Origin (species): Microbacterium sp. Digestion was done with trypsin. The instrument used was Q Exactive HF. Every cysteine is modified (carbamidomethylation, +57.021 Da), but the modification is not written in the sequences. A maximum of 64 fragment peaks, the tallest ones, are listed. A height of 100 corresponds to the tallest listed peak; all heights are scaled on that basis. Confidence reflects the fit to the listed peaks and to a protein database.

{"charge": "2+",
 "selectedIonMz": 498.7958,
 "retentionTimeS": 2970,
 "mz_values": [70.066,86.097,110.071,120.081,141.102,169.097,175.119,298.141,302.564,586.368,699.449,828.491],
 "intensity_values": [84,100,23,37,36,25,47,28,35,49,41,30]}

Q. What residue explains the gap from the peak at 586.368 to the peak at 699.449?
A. Between the peaks lies a gap of 113.081, matching leucine or isoleucine (L/I), for which the residue mass is 113.084.

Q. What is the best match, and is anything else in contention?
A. APEIIAQVR, 99%

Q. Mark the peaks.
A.
m/z 70.066: P immonium
m/z 86.097: L/I immonium
m/z 141.102: a2
m/z 169.097: b2
m/z 175.119: y1
m/z 298.141: b3
m/z 586.368: y5
m/z 699.449: y6
m/z 828.491: y7

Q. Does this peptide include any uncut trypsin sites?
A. None present.